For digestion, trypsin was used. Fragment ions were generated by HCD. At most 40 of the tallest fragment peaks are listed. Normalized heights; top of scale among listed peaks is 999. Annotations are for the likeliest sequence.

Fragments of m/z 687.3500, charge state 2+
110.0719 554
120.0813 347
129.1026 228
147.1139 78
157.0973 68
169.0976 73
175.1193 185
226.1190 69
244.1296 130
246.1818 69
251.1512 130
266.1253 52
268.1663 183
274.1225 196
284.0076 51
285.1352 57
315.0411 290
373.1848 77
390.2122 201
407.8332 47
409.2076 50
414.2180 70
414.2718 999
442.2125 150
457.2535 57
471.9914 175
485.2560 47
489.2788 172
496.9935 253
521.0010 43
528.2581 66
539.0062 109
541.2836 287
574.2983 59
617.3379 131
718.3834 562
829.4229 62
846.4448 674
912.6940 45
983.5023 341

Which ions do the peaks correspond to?
175.1193	y1
390.2122	y3
489.2788	y4
617.3379	y5
718.3834	y6
846.4448	y7
983.5023	y8
157.0973	b1
244.1296	b2
528.2581	b4
829.4229	y7-NH3
226.1190	b2-H2O
373.1848	b3-H2O
129.1026	a1
266.1253	int(HQ)
285.1352	int(FH)
110.0719	Imm-H
120.0813	Imm-F

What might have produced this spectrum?
1. [+43.0058]-LSFHQTQVSQR	99%

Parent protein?
FAST kinase domain-containing protein 4 (TBRG4, Q969Z0), residues 305 to 315.

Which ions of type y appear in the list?
y1, y3, y4, y5, y6, y7 and y8.

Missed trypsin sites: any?
No site was missed.